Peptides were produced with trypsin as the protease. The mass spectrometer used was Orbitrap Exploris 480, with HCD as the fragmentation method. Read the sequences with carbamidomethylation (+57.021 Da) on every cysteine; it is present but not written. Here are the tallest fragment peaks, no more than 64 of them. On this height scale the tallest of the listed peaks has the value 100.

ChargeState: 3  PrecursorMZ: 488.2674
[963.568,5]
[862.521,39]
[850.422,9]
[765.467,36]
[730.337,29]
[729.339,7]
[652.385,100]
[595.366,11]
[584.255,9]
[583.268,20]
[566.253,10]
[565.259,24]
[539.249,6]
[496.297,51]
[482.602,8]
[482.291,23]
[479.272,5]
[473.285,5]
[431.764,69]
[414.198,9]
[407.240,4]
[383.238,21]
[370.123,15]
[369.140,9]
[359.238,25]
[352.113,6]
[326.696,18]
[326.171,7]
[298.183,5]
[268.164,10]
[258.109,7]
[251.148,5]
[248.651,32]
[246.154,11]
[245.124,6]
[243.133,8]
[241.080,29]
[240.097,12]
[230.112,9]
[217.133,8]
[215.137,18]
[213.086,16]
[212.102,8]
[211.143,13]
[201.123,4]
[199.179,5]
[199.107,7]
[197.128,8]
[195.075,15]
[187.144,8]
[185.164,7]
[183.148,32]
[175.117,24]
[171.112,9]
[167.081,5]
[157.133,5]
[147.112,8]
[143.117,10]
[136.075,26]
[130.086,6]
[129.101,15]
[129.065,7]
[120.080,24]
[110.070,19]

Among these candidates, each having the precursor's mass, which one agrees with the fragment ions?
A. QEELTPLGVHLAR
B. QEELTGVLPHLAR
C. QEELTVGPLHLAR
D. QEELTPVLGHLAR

Select A (QEELTPLGVHLAR).

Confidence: 99%
Peak annotations: 175.12 y(1); 246.15 y(2); 359.24 y(3); 496.30 y(4); 248.65 y(4)^2; 595.37 y(5); 298.18 y(5)^2; 652.39 y(6); 326.70 y(6)^2; 765.47 y(7); 383.24 y(7)^2; 862.52 y(8); 431.76 y(8)^2; 963.57 y(9); 482.29 y(9)^2; 258.11 b(2); 479.27 y(4)-NH3; 473.29 y(9)-H2O^2; 240.10 b(2)-H2O; 241.08 b(2)-NH3; 369.14 b(3)-H2O; 370.12 b(3)-NH3; 583.27 b(5)-H2O; 584.26 b(5)-NH3; 850.42 b(8)-H2O; 230.11 a(2); 143.12 internal-LG-CO; 171.11 internal-LG; 183.15 internal-PL-CO; 187.14 internal-LT-CO; 197.13 internal-LT-H2O; 199.11 internal-TP; 211.14 internal-PL; 215.14 internal-LT; 243.13 internal-EL; 251.15 internal-HL; 268.16 internal-PLG; 407.24 internal-LGVH; 110.07 imm H